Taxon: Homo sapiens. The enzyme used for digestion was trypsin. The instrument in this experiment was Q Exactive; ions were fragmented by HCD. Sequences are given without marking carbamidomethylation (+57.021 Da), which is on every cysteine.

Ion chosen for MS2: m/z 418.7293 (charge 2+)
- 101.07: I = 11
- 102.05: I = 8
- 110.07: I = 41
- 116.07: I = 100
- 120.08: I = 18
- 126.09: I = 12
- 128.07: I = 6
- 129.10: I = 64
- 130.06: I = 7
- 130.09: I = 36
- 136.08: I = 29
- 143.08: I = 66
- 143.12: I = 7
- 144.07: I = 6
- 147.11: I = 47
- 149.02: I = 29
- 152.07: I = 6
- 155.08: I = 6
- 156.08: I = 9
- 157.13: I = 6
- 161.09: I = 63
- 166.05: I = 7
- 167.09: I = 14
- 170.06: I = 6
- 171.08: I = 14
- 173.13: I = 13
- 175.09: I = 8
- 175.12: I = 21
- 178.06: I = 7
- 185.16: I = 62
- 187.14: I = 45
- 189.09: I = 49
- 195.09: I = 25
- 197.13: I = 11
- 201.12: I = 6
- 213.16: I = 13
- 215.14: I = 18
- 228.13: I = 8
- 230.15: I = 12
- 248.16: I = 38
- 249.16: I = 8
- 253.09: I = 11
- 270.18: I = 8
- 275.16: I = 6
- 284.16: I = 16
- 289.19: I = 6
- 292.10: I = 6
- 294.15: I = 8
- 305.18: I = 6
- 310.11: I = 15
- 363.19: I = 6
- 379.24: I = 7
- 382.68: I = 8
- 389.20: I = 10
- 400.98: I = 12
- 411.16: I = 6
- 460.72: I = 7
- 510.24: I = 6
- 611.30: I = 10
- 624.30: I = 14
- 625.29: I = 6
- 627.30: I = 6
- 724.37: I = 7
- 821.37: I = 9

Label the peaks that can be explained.
147.11 (y(1)) | 248.16 (y(2)) | 363.19 (y(3)) | 624.30 (y(5)) | 213.16 (b(2)) | 129.10 (y(1)-H2O) | 130.09 (y(1)-NH3) | 230.15 (y(2)-H2O) | 185.16 (a(2)) | 120.08 (F immonium)

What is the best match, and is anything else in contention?
VLNFDTK
Reliability: highly likely, 90%

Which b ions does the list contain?
b2.

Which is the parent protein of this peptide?
Exportin-5 (XPO5, Q9HAV4), residues 538 to 544.

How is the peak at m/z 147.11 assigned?
mz=147.11; ion=y(1); description=the last residue (K), charge 1+

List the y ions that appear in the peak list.
y1, y2, y3 and y5.